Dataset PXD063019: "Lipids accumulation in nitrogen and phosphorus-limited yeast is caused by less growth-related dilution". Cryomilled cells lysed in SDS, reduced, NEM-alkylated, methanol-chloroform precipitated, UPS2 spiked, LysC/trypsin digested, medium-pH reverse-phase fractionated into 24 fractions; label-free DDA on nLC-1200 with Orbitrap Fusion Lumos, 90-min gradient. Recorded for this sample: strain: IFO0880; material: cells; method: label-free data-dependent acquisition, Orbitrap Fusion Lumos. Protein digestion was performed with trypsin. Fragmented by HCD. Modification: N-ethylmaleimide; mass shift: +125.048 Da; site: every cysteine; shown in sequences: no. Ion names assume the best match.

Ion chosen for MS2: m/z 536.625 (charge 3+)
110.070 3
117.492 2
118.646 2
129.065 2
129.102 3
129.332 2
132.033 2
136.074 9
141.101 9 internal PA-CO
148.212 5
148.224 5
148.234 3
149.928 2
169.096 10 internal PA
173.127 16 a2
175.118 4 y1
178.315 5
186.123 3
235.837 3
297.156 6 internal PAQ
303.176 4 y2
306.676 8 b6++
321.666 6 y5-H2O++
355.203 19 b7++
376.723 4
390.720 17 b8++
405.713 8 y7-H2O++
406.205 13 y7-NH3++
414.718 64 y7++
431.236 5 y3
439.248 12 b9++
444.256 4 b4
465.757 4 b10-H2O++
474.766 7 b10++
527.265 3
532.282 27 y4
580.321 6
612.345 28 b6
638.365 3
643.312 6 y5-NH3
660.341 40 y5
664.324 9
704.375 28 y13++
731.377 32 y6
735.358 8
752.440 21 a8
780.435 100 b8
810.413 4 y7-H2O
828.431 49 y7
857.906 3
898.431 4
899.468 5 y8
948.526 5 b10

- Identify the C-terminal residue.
  R, that is, arginine.

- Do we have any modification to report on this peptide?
  No modification to report.

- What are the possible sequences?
  1) SLSRPAPAPAQTQQR, 99%

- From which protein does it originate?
  BY PROTMAP: gi|472586790|gb|EMS24309.1| protein kinase Yak1 [Rhodosporidium toruloides NP11] gi|647398203|emb|CDR41875.1| RHTO0S06e07360g1_1 [Rhodosporidium toruloides] (FGENESH: predicted gene_3.474, A0A0K3CBZ9, Rhodotorula toruloides), residues 451 to 465.

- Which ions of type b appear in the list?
  b4, b6, b7, b8, b9 and b10.